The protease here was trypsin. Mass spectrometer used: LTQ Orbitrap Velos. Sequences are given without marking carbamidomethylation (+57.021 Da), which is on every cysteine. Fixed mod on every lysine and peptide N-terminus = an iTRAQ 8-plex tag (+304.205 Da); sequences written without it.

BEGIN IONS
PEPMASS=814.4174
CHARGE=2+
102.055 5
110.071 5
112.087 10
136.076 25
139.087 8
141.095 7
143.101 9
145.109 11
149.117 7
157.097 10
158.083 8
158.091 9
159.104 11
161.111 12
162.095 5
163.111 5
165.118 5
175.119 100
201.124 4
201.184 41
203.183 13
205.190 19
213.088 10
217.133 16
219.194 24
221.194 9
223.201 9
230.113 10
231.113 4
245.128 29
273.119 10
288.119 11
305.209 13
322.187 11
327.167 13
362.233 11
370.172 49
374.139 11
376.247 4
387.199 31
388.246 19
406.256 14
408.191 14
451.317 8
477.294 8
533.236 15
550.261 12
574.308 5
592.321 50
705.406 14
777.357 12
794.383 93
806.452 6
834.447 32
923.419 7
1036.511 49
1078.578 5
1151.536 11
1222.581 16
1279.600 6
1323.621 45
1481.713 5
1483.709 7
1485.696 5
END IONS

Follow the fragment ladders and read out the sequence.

At charge 2+, a precursor m/z of 814.4174 gives a neutral mass of 1626.820 Da.

y series | from C-terminus | start H2O + H+ (19.018):
y1 175.119: +156.101 = R
y3 387.199: +212.080 = a gap that may be D + P (this step gives no order)
y4 550.261: +163.062 = Y
y6 794.383: +244.122 = a gap that may be F + P, or L/I + M (this step gives no order)
y7 923.419: +129.036 = E
y8 1036.511: +113.092 = L/I
y9 1151.536: +115.025 = D
y10 1222.581: +71.045 = A
From the last y ion up to MH+: 405.25 = T with the terminal +304.21

b ladder, starting at 1.007 for a proton, read from the N-terminus:
b1 406.256: +405.249 = T with the terminal +304.21
b2 477.294: +71.038 = A
b3 592.321: +115.027 = D
b4 705.406: +113.085 = L/I
b5 834.447: +129.041 = E
b7 1078.578: +244.131 = a gap that may be F + P, or L/I + M (this step gives no order)

Result: TADLE<244.131>Y<212.080>R, incomplete where a mass is shown. I and L are not distinguished.

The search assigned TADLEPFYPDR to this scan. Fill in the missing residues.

Gap 244.131 -> PF (244.121)
Gap 212.080 -> PD (212.080)
Total: 1626.820 Da calculated, 1626.820 Da from the precursor.

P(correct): 99%
Identified fragments: [(175.119, "y1"), (387.199, "y3"), (550.261, "y4"), (794.383, "y6"), (923.419, "y7"), (1036.511, "y8"), (1151.536, "y9"), (1222.581, "y10"), (406.256, "b1"), (477.294, "b2"), (592.321, "b3"), (705.406, "b4"), (834.447, "b5"), (1078.578, "b7"), (158.091, "y1-NH3"), (273.119, "y2-NH3"), (370.172, "y3-NH3"), (533.236, "y4-NH3"), (777.357, "y6-NH3"), (574.308, "b3-H2O"), (806.452, "a5"), (213.088, "int(PD)"), (217.133, "int(PF-CO)"), (245.128, "int(PF)"), (408.191, "int(PFY)"), (102.055, "imm. E"), (112.087, "imm. R-NH3"), (136.076, "imm. Y")]